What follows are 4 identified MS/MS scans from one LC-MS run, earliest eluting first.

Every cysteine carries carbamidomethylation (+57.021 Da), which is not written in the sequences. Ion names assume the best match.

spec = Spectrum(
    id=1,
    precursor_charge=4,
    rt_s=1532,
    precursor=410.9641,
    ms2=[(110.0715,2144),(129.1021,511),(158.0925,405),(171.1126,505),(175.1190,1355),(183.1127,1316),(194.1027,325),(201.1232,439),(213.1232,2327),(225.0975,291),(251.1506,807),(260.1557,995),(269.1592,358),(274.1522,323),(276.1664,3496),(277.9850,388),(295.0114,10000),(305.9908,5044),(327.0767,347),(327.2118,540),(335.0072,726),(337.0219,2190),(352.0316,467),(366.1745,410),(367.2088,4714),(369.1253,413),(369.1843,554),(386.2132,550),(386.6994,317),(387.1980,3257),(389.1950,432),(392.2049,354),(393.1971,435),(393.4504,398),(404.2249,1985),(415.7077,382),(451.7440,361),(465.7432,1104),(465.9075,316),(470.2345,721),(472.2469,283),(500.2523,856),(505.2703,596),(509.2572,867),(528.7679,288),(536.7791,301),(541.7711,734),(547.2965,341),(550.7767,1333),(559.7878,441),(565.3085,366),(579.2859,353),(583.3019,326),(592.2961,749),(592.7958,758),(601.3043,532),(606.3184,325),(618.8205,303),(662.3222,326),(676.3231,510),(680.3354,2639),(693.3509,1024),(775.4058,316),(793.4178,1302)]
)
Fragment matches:
- 175.1190: y1 +R
- 276.1664: y2 +T
- 404.2249: y3 +Q
- 505.2703: y4 +T
- 606.3184: y5 +T
- 693.3509: y6 +S
- 415.7077: y7++ +H
- 472.2469: y8++ +L
- 387.1980: y10+++ +TD
- 158.0925: y1-NH3
- 386.2132: y3-H2O
- 194.1027: y3-NH3++
- 676.3231: y6-NH3
- 367.2088: b3-H2O
- 565.3085: b5-H2O
- 680.3354: b6-H2O
- 793.4178: b7-H2O
- 465.7432: b8-H2O++
- 509.2572: b9-H2O++
- 559.7878: b10-H2O++
- 201.1232: a2
- 225.0975: internal HS
- 251.1506: internal LH
- 366.1745: internal DLH
- 470.2345: internal RPTD
- 110.0715: imm(H)
Possible identities:
  Q(+0.98)VRPTDLHSTTQTR	98%
Molecular formula: C67H113N23O25
Monoisotopic mass: 1639.8278 Da

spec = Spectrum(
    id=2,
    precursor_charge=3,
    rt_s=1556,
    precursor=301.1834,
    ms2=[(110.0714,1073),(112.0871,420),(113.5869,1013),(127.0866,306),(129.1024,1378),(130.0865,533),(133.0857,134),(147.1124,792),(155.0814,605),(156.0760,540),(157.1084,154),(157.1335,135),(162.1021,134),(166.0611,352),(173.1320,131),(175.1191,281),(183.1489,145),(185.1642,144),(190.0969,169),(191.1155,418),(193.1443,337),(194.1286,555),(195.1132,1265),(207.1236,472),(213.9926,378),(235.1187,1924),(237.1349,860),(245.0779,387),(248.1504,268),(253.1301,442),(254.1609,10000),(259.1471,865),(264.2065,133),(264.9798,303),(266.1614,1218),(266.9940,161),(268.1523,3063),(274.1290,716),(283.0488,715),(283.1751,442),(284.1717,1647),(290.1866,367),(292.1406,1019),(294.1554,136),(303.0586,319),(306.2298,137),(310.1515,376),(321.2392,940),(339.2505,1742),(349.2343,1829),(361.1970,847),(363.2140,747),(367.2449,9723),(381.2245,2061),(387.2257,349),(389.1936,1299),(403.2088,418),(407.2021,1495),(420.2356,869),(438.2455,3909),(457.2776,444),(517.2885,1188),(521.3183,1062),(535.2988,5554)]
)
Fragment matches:
- 147.1124: y1 +K
- 284.1717: y2 +H
- 381.2245: y3 +P
- 191.1155: y3++
- 438.2455: y4 +G
- 535.2988: y5 +P
- 268.1523: y5++
- 254.1609: b2 +RP
- 367.2449: b3 +L
- 521.3183: b5 +PG
- 129.1024: y1-H2O
- 130.0865: y1-NH3
- 266.1614: y2-H2O
- 363.2140: y3-H2O
- 420.2356: y4-H2O
- 237.1349: b2-NH3
- 349.2343: b3-H2O
- 175.1191: b3-H2O++
- 339.2505: a3
- 127.0866: internal PG-CO
- 155.0814: internal PG
- 207.1236: internal PH-CO
- 235.1187: internal PH
- 292.1406: internal GPH
- 389.1936: internal PGPH
- 110.0714: imm(H)
- 112.0871: imm(R-NH3)
Possible identities:
  RPLPGPHK	99%
Molecular formula: C41H68N14O9
Monoisotopic mass: 900.5294 Da

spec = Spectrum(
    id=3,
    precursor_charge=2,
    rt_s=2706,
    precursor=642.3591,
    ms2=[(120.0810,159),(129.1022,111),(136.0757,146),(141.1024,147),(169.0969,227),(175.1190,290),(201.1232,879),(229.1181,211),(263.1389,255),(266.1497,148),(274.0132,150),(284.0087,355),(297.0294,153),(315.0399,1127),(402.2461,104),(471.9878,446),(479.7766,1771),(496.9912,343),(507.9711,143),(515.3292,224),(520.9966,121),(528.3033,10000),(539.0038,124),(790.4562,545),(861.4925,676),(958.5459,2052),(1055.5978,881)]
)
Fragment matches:
- 175.1190: y1 +R
- 402.2461: y3 +QV
- 515.3292: y4 +L
- 790.4562: y6 +FQ
- 861.4925: y7 +A
- 958.5459: y8 +P
- 479.7766: y8++
- 1055.5978: y9 +P
- 528.3033: y9++
- 229.1181: b2 +N(+0.98)I
- 201.1232: a2
- 141.1024: internal PA-CO
- 169.0969: internal PA
- 266.1497: internal PPA
- 120.0810: imm(F)
Possible identities:
  N(+0.98)IPPAFQLQVR	99%
Molecular formula: C59H94N16O16
Monoisotopic mass: 1282.7034 Da

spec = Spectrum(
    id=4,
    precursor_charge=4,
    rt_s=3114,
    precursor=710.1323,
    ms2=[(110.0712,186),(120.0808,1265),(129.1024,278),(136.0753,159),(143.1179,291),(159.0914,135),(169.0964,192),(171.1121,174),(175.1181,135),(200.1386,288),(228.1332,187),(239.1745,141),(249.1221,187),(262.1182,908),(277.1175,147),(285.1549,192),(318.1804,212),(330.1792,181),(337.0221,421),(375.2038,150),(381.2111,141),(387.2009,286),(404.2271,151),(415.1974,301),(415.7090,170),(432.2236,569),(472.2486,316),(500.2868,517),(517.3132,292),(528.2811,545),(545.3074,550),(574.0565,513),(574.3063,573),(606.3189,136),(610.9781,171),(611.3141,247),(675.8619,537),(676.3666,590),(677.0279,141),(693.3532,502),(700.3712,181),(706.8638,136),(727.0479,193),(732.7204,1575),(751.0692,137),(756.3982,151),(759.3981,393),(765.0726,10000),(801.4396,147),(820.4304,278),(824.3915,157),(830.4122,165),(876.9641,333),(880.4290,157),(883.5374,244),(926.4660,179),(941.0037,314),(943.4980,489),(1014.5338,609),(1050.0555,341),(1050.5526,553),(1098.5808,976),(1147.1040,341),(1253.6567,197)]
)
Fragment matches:
- 175.1181: y1 +R
- 404.2271: y3 +QT
- 606.3189: y5 +TT
- 693.3532: y6 +S
- 830.4122: y7 +H
- 415.7090: y7++
- 943.4980: y8 +L
- 472.2486: y8++
- 706.8638: y12++
- 756.3982: y13++ +V
- 820.4304: y14++ +Q
- 876.9641: y15++ +L
- 941.0037: y16++ +Q
- 1014.5338: y17++ +F
- 1050.0555: y18++ +A
- 700.3712: y18+++
- 1098.5808: y19++ +P
- 732.7204: y19+++
- 1147.1040: y20++ +P
- 765.0726: y20+++
- 171.1121: b2 +GL
- 318.1804: b3 +F
- 432.2236: b4 +N
- 545.3074: b5 +I
- 926.4660: y8-NH3
- 415.1974: b4-NH3
- 528.2811: b5-NH3
- 143.1179: a2
- 517.3132: a5
- 169.0964: internal PA
- 200.1386: internal NI-CO
- 228.1332: internal NI
- 262.1182: internal FN
- 375.2038: internal LFN
- 110.0712: imm(H)
- 120.0808: imm(F)
- 1050.5526: y18++ isotope
Possible identities:
  GLFNIPPAFQLQVRPTDLHSTTQTR	99%
Molecular formula: C127H201N37O37
Monoisotopic mass: 2836.4984 Da

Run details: The sample material stems from Homo sapiens. Fragment ions were generated by HCD.